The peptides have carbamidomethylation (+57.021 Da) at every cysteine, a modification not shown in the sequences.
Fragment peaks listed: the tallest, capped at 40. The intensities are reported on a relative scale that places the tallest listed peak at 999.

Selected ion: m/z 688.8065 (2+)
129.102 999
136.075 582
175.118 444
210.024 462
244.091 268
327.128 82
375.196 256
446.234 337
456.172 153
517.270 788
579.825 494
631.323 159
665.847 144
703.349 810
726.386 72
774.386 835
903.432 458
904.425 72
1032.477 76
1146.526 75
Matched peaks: y1 +R at 175.118; y3 +AE at 375.196; y4 +A at 446.234; y5 +A at 517.270; y6 +W at 703.349; y7 +A at 774.386; y8 +E at 903.432; y9 +E at 1032.477; y10 +N at 1146.526; b3-H2O at 327.128; b4-H2O at 456.172; internal NE at 244.091
Call: ETNEEAWAAAER, probability 99%
Chemical formula: C57H85N17O23; Monoisotopic mass: 1375.6004 Da; Precursor error: -1.4 ppm; From protein: Alkanesulfonate monooxygenase (ssuD, Q88R95); Protein positions: 234-245; Taxon: Pseudomonas putida; Order not fixed by the main ion series: E1-T2, A10-E11

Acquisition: The sample was obtained from Pseudomonas putida KT2440. The sample: strain: PaW85 (KT2440 isogenic); material: whole cells; genotype: rluA deletion; medium: M9 glucose + casamino acids; time: mid-log phase. Enzyme: trypsin. MS used: LTQ Orbitrap XL.